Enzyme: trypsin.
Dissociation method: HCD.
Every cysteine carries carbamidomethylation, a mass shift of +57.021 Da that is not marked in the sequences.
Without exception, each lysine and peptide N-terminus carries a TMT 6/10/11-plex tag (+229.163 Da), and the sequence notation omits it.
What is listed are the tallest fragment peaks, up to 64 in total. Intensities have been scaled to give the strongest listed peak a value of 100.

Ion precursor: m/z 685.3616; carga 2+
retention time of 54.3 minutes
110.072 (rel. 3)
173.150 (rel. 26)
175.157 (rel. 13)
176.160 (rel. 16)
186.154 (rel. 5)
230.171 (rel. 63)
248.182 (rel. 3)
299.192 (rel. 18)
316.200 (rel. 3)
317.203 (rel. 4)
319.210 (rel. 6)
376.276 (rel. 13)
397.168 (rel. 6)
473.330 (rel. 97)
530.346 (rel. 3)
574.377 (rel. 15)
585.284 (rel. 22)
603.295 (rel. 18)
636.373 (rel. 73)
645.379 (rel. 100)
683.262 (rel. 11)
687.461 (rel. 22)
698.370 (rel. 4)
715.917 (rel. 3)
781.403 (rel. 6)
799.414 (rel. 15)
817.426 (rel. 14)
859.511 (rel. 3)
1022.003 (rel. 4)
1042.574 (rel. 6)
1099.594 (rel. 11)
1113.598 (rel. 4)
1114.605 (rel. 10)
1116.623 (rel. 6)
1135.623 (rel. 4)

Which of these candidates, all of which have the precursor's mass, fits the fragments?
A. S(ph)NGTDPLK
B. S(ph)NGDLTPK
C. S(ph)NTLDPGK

Best fit: B

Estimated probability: 99%
Ion assignments: 230.171: intact tag, 376.276: y1, 397.168: b1, 473.330: y2, 574.377: y3, 585.284: b4-H3PO4, 636.373: precursor-H3PO4^2, 683.262: b4, 687.461: y4, 698.370: b5-H3PO4, 799.414: b6-H3PO4, 859.511: y6